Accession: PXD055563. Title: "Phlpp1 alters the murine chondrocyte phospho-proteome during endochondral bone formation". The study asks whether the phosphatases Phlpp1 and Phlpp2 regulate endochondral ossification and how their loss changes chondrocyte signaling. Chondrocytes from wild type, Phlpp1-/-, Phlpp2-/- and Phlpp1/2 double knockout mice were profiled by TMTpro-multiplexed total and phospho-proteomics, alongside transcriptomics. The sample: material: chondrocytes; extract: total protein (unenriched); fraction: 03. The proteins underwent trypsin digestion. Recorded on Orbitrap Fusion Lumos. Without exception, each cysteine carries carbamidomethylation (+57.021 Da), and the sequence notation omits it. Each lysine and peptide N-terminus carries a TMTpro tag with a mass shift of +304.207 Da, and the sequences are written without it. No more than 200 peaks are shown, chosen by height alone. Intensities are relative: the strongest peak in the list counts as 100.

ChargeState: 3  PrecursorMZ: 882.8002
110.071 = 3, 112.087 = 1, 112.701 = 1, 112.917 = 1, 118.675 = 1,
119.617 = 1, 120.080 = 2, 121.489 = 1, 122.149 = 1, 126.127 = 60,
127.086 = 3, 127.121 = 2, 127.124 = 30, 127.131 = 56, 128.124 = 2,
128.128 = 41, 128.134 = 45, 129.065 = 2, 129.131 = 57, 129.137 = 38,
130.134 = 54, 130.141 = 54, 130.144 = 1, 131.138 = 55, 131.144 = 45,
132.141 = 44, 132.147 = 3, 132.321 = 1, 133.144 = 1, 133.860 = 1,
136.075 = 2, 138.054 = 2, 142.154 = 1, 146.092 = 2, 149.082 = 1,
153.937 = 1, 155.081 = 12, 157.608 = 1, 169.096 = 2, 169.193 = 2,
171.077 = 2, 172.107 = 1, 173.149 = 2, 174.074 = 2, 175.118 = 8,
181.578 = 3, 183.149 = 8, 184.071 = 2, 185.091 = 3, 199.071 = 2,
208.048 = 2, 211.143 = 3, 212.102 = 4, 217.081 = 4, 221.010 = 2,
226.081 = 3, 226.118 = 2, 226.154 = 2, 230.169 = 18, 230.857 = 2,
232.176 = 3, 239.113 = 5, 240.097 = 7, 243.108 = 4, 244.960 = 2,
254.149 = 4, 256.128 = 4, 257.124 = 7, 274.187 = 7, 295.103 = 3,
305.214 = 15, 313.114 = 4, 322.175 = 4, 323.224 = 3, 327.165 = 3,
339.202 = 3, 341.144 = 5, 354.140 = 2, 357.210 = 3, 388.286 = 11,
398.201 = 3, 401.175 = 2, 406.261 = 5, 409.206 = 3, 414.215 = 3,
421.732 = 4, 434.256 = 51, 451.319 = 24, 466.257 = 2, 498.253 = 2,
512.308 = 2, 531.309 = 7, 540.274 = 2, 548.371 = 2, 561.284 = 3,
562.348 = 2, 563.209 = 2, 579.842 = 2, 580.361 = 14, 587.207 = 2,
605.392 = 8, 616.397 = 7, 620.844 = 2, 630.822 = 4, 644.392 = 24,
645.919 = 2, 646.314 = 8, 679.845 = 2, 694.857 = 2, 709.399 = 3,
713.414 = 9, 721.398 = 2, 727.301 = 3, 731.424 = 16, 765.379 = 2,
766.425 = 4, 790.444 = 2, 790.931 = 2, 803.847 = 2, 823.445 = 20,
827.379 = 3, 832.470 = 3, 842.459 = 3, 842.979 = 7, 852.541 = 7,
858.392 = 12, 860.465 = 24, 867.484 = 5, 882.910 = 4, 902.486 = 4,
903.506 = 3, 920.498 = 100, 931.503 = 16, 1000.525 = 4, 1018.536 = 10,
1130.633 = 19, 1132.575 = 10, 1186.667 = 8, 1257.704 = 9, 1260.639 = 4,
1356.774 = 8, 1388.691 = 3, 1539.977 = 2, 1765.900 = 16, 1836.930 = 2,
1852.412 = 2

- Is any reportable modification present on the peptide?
  No, none.

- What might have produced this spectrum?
  EPLSEASNQQQPLPGGEEK [firm, 99%]

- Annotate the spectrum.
  126.13 [reporter ion], 127.09 [internal PG-CO], 127.12 [reporter ion], 127.12 [reporter ion], 127.13 [reporter ion], 128.12 [reporter ion], 128.13 [reporter ion], 128.13 [reporter ion], 129.13 [reporter ion], 129.14 [reporter ion], 130.13 [reporter ion], 130.14 [reporter ion], 130.14 [reporter ion], 131.14 [reporter ion], 131.14 [reporter ion], 132.14 [reporter ion], 132.15 [reporter ion], 133.14 [reporter ion], 155.08 [internal PG], 183.15 [internal PL-CO], 199.07 [internal SE-H2O], 211.14 [internal PL], 212.10 [internal PGG], 217.08 [internal SE], 226.12 [internal QP], 243.11 [internal NQ], 257.12 [internal QQ], 305.21 [tag ion], 339.20 [internal QPL], 341.14 [internal PGGE], 401.18 [internal ASNQ], 406.26 [a1], 434.26 [b1], 451.32 [y1], 498.25 [internal PLSEA], 531.31 [b2], 562.35 [y2-H2O], 580.36 [y2], 616.40 [a3], 620.84 [y9-H2O++], 644.39 [b3], 709.40 [y3], 713.41 [b4-H2O], 731.42 [b4], 766.43 [y4], 823.45 [y5], 832.47 [a5], 842.46 [b5-H2O], 860.47 [b5], 902.49 [y6-H2O], 903.51 [a6], 920.50 [y6], 931.50 [b6], 1000.53 [b7-H2O], 1018.54 [b7], 1130.63 [y8], 1132.58 [b8], 1260.64 [b9], 1388.69 [b10]

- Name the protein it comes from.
  Anillin (Anln, Q8K298), residues 42 to 60.